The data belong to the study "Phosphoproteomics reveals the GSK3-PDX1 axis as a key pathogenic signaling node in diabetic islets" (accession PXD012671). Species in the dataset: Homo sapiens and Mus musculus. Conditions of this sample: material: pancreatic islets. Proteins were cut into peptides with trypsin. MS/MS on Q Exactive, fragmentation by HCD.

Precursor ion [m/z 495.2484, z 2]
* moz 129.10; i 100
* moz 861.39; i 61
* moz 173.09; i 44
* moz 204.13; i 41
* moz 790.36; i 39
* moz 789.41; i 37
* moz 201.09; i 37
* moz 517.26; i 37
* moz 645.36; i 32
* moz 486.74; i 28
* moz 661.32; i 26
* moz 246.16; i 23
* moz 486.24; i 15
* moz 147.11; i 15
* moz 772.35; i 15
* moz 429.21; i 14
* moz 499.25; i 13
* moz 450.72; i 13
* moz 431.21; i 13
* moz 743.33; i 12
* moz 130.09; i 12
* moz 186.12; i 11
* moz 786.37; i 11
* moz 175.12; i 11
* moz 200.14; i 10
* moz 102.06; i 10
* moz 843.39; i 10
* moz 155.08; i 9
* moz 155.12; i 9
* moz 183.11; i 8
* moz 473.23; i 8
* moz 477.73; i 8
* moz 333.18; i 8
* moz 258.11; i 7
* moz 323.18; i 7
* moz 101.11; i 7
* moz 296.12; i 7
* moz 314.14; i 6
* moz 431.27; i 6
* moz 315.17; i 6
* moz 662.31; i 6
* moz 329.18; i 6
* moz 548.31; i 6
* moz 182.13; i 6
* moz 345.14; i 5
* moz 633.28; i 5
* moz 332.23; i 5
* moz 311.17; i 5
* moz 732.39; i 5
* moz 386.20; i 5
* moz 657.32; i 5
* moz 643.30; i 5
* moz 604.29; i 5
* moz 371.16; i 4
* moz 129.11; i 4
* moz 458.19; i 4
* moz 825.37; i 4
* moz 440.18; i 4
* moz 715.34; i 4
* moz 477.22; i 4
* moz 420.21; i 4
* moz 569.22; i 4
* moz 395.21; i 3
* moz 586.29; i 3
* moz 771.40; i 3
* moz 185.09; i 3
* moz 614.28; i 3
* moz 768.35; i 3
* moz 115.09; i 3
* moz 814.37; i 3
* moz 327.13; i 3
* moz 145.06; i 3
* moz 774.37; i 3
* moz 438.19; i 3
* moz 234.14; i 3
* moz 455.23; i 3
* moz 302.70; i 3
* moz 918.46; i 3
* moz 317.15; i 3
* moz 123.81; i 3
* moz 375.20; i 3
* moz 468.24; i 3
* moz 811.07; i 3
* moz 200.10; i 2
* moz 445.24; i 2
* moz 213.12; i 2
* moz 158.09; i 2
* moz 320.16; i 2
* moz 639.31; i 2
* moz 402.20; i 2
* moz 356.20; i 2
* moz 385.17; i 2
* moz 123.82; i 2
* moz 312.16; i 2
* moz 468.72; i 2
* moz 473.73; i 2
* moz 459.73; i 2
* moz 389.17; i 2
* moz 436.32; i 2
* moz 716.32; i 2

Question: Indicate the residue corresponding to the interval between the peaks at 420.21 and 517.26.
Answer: The peaks are 97.05 apart, matching proline (P) with residue mass 97.05.

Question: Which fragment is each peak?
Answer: 147.11: y1+ +K, 204.13: y2+ +G, 333.18: y3+ +E, 420.21: y4+ +S, 517.26: y5+ +P, 604.29: y6+ +S, 661.32: y7+ +G, 790.36: y8+ +E, 861.39: y9+ +A, 200.14: b2+ +KA, 329.18: b3+ +E, 386.20: b4+ +G, 473.23: b5+ +S, 657.32: b7+ +PS, 843.39: b9+ +EG, 129.10: y1-H2O+, 130.09: y1-NH3+, 186.12: y2-H2O+, 315.17: y3-H2O+, 402.20: y4-H2O+, 499.25: y5-H2O+, 643.30: y7-H2O+, 772.35: y8-H2O+, 182.13: b2-H2O+, 183.11: b2-NH3+, 311.17: b3-H2O+, 312.16: b3-NH3+, 455.23: b5-H2O+, 639.31: b7-H2O+, 320.16: b7-H2O++, 768.35: b8-H2O+, 385.17: b8-NH3++, 825.37: b9-H2O+, 101.11: a1+, 445.24: a5+, 486.24: parent-H2O++, 486.74: parent-NH3++, 145.06: int(GS), 173.09: int(AE-CO), 185.09: int(SP), 201.09: int(AE), 258.11: int(AEG), 296.12: int(PSE-H2O), 314.14: int(PSE), 345.14: int(AEGS), 371.16: int(EGSP), 102.06: imm E

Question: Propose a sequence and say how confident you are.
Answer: KAEGSPSEGK
Conf.: near certain
Also possible: nothing close

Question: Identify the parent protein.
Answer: Ribosome-binding protein 1 (RRBP1, Q9P2E9, Homo sapiens), residues 569 to 578.

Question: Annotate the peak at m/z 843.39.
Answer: The signal at m/z 843.39 corresponds to b9+, namely the first 9 residues (KAEGSPSEG), charge 1+.

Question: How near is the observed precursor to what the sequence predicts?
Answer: The expected m/z is 495.2485, making the error -0.3 ppm.

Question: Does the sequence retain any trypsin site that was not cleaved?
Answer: 1, on the C-terminal side of K1.